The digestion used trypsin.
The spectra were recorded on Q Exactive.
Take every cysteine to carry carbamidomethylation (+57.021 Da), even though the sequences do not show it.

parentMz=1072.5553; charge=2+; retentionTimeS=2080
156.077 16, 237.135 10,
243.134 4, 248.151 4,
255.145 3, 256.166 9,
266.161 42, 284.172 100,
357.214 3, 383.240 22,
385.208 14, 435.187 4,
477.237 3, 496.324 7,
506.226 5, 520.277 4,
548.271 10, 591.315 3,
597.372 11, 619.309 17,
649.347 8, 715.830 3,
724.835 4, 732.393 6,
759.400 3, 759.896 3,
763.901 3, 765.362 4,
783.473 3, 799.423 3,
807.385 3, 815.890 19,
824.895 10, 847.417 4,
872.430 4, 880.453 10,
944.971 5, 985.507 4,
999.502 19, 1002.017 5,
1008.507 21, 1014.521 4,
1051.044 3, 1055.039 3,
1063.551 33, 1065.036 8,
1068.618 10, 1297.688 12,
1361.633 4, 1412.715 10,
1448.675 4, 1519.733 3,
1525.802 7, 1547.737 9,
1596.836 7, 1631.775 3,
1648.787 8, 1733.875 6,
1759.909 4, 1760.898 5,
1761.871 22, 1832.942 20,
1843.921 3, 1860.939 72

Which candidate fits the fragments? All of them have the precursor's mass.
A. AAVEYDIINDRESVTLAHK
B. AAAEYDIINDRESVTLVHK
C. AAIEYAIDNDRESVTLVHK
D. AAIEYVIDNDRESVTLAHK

C

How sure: firm
Identified fragments: y2 at 284.172; y3 at 383.240; y4 at 496.324; y5 at 597.372; y7 at 783.473; y9 at 1068.618; y11 at 1297.688; y11++ at 649.347; y12 at 1412.715; y13 at 1525.802; y14 at 1596.836; y15 at 1759.909; y15++ at 880.453; y16++ at 944.971; b3 at 256.166; b4 at 385.208; b5 at 548.271; b6 at 619.309; b7 at 732.393; b8 at 847.417; b12 at 1361.633; b13 at 1448.675; b13++ at 724.835; b14 at 1547.737; b15 at 1648.787; b15++ at 824.895; b16 at 1761.871; b17 at 1860.939; b18++ at 999.502; y2-H2O at 266.161; b13-H2O++ at 715.830; b14-H2O++ at 765.362; b15-H2O++ at 815.890; b16-H2O++ at 872.430; b17-NH3 at 1843.921; a4 at 357.214; a5 at 520.277; a6 at 591.315; a14 at 1519.733; a16 at 1733.875; a17 at 1832.942; prec-H2O++ at 1063.551; internal VH at 237.135; internal IE at 243.134; internal AIEY at 477.237; y15 isotope at 1760.898